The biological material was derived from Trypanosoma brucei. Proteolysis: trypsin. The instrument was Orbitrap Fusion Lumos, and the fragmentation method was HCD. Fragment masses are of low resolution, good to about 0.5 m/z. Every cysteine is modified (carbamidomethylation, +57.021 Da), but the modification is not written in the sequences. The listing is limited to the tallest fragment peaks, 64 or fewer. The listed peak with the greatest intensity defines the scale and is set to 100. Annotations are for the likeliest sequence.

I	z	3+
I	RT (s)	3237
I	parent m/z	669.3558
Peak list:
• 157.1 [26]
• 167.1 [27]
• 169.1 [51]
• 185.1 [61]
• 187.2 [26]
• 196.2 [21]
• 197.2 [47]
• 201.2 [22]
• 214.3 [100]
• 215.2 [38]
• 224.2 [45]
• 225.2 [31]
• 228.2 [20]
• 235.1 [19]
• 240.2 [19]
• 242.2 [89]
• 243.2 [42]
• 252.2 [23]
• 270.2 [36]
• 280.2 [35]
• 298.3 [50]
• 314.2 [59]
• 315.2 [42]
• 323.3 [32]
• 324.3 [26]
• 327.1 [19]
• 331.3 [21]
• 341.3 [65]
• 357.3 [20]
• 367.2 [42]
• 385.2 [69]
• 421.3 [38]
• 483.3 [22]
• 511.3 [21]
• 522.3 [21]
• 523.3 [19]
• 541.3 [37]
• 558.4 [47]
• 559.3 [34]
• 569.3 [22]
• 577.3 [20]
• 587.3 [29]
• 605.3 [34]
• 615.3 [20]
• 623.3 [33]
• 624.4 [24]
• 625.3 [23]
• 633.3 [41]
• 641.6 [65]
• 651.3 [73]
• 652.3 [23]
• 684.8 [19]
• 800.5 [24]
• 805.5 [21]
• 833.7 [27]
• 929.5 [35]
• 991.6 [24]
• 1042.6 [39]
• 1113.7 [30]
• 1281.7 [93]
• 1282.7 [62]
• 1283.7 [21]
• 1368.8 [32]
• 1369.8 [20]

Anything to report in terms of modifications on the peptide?
None to report.

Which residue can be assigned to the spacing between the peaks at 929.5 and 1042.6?
The residue matching the gap of 113.1 is leucine or isoleucine (L/I), residue mass 113.1.

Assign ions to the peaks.
214.3 → a2
1281.7 → y11
242.2 → b2
341.3 → b3
641.6 → y11^2
1282.7 → y11 M+1
558.4 → y4
224.2 → b2-H2O
1042.6 → y8
421.3 → y3
929.5 → y7
1368.8 → y12
323.3 → b3-H2O
1113.7 → y9
833.7 → y15^2
800.5 → y6
483.3 → b10^2
805.5 → b8-NH3
1369.8 → y12 M+1
684.8 → y12^2

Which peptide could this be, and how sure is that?
QLVPSLSPAALEELHNCK
Assignment confidence: 99%
Close rivals: nothing close

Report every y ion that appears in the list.
y3, y4, y6, y7, y8, y9, y11, y12 and y15.

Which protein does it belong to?
RNA-editing complex protein nuclease, putative KREPB1 (KREPB1, Q4GZ50), residues 543 to 560.